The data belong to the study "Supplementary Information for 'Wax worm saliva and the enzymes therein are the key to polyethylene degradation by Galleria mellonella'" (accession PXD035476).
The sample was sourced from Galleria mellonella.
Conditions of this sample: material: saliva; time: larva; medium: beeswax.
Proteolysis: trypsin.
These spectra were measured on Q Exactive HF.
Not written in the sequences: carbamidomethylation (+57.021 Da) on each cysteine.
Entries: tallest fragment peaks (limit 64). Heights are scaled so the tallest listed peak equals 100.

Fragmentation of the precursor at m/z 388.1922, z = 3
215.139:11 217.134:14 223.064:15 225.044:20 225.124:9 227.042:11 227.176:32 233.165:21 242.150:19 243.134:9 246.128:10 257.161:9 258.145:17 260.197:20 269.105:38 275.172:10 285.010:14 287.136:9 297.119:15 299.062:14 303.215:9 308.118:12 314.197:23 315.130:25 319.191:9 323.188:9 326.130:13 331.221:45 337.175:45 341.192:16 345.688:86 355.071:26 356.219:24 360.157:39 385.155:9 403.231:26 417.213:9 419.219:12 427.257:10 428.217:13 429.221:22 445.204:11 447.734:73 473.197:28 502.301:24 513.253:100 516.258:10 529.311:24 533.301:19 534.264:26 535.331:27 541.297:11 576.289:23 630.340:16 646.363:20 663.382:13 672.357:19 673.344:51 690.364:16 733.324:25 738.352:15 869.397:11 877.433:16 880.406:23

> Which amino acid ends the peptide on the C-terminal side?
Residue: arginine (R).

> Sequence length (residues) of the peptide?
9 amino acid residues.

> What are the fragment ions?
513.253: y8++
345.688: y5++
447.734: y7++
673.344: y5-NH3
331.221: y2
337.175: y5-NH3++
360.157: int PFD
269.105: b2
473.197: b4
576.289: y4-NH3
314.197: y2-NH3
429.221: y3-NH3
672.357: y5-H2O
690.364: y5
877.433: y7-NH3
326.130: b3
419.219: y6++
308.118: b3-H2O
445.204: a4
516.258: int PFDR

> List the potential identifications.
HMGFPFDRR (99%)

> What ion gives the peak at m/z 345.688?
At m/z 345.688 the ion is y5++, which denotes the last 5 residues (PFDRR), charge 2+.

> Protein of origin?
tyrosinase (Q964D5), residues 641 to 649 (not unique: other genes encoding it, 1).

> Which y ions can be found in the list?
y2, y5, y6, y7 and y8.

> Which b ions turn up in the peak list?
b2, b3 and b4.